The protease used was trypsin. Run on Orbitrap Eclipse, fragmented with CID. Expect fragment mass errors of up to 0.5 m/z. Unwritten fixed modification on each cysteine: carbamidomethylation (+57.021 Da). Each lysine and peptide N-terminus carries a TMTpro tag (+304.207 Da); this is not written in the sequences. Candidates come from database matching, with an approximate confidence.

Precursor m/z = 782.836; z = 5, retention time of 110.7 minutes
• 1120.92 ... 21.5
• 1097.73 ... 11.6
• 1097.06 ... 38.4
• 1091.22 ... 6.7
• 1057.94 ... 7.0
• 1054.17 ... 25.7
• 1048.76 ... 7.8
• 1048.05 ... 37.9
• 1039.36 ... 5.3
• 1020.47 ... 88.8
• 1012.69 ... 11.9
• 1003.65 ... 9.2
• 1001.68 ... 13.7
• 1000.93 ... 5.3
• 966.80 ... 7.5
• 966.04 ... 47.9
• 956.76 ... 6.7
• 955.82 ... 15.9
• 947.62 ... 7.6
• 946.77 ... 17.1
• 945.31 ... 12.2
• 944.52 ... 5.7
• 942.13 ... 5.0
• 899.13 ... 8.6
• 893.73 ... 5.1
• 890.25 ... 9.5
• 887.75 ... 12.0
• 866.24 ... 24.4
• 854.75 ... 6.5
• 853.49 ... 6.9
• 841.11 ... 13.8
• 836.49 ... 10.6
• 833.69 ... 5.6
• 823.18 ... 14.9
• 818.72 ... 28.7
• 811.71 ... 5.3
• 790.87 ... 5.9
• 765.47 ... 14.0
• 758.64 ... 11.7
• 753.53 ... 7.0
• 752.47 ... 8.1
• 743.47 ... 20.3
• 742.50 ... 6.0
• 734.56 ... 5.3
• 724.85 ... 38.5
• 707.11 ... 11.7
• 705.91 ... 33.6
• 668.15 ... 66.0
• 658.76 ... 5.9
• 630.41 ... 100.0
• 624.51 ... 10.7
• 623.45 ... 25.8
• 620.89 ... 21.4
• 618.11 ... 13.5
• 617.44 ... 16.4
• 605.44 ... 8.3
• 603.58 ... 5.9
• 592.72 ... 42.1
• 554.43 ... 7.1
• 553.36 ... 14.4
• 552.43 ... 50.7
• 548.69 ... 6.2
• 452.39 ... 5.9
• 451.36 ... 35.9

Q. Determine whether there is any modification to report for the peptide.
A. Modifications to report: none.

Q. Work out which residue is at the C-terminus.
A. Lysine [K].

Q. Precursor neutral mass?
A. 3909.144 Da, calculated as (m/z − 1.00728) × 5.

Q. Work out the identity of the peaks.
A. 451.36: y1+, 552.43: y2+, 623.45: y3+, 752.47: y4+, 853.49: y5+, 899.13: y13++, 617.44: b5++, 1057.94: b13++, 705.91: b13+++, 743.47: b14+++, 605.44: y3-H2O+, 734.56: y4-H2O+, 836.49: y5-NH3+, 955.82: y14++ or a3+, 1097.06: b23+++ or b4+, 452.39: y1+ 13C, 553.36: y2+ 13C, 624.51: y3+ 13C

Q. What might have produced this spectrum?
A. KFVIHPESNNLIIIETDHNAYTEATK (prob. 0.99)

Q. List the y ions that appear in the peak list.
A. y1, y2, y3, y4, y5 and y13.

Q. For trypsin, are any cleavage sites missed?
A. Uncut after K1; total 1.

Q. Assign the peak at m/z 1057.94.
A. The signal at m/z 1057.94 is annotated b13++: the first 13 residues (KFVIHPESNNLII), charge 2+.